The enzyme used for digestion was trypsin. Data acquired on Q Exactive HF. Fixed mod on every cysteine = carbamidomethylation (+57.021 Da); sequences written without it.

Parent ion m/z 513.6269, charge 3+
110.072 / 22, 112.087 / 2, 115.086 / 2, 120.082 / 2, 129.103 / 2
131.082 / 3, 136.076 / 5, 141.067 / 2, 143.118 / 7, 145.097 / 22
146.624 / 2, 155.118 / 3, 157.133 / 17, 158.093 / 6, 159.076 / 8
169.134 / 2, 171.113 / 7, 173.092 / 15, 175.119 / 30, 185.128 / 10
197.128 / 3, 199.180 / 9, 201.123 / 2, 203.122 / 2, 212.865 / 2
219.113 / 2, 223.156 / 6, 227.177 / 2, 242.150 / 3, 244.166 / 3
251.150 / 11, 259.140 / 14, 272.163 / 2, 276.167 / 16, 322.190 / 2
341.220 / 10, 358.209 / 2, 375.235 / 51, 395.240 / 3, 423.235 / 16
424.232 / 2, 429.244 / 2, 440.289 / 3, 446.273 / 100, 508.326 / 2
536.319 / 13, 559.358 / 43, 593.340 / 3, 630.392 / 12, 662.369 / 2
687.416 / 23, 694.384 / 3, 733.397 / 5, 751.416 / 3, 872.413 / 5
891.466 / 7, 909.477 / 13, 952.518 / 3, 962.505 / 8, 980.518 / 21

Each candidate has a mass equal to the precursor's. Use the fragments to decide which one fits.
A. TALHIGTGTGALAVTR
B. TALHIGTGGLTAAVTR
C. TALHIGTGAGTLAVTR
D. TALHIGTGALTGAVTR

Chosen: A (TALHIGTGTGALAVTR).

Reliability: near certain
Ion assignments: y1 175.119 | y2 276.167 | y3 375.235 | y4 446.273 | y5 559.358 | y6 630.392 | y7 687.416 | b2 173.092 | b4 423.235 | b5 536.319 | b6 593.340 | b7 694.384 | b8 751.416 | b10 909.477 | b11 980.518 | y1-17 158.093 | y2-17 259.140 | y3-17 358.209 | y4-17 429.244 | b8-18 733.397 | b10-18 891.466 | b11-18 962.505 | a2 145.097 | a4 395.240 | a5 508.326 | a11 952.518 | int(GT-28) 131.082 | int(GT-18) 141.067 | int(IG-28) 143.118 | int(AL-28) 157.133 | int(GT) 159.076 | int(IG) 171.113 | int(AL) 185.128 | int(VT) 201.123 | int(LH-28) 223.156 | int(GAL) 242.150 | int(LH) 251.150 | int(IGT) 272.163 | int(ALH) 322.190 | imm. H 110.072 | imm. R-17 112.087